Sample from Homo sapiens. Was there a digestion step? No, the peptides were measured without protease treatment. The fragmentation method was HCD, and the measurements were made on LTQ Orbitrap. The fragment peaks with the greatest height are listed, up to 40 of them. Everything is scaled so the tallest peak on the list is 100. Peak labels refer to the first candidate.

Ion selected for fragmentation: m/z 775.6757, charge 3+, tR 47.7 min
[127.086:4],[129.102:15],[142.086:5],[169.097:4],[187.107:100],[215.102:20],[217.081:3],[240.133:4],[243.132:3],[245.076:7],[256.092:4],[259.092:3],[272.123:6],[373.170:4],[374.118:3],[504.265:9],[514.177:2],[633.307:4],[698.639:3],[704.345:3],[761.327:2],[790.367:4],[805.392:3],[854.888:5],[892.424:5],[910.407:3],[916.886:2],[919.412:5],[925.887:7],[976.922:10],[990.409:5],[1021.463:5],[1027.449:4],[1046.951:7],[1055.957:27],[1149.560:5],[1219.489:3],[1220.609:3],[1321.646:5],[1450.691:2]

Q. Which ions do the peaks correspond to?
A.
| m/z | ion |
|---|---|
| 187.11 | a2+ |
| 215.10 | b2+ |
| 217.08 | internal-TD |
| 243.13 | y2-H2O+ |
| 245.08 | internal-DE |
| 259.09 | internal-EE |
| 272.12 | b3+ |
| 373.17 | b4+ |
| 374.12 | internal-DEE |
| 504.27 | y4+ |
| 633.31 | y5+ |
| 704.35 | y6+ |
| 790.37 | y14++ |
| 805.39 | y7+ |
| 854.89 | y15++ |
| 892.42 | y8+ |
| 910.41 | y16-H2O++ |
| 919.41 | y16++ |
| 976.92 | y17++ |
| 1021.46 | y9+ |
| 1027.45 | y18++ |
| 1046.95 | y19-H2O++ |
| 1055.96 | y19++ |
| 1149.56 | y10+ |
| 1321.65 | y12+ |
| 1450.69 | y13+ |

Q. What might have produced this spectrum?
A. DVGTDEEEETAKESTAEKDEL (99%)

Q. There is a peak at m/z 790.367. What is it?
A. You are looking at y14++ at m/z 790.367, which corresponds to the last 14 residues (EETAKESTAEKDEL), charge 2+.

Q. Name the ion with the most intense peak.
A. The identity of the m/z 187.107 peak is a2+: the first 2 residues (DV), charge 1+, minus CO.

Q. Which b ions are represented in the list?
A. b2, b3 and b4.

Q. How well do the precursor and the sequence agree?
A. A theoretical m/z of 775.6748 puts the error at +1.1 ppm.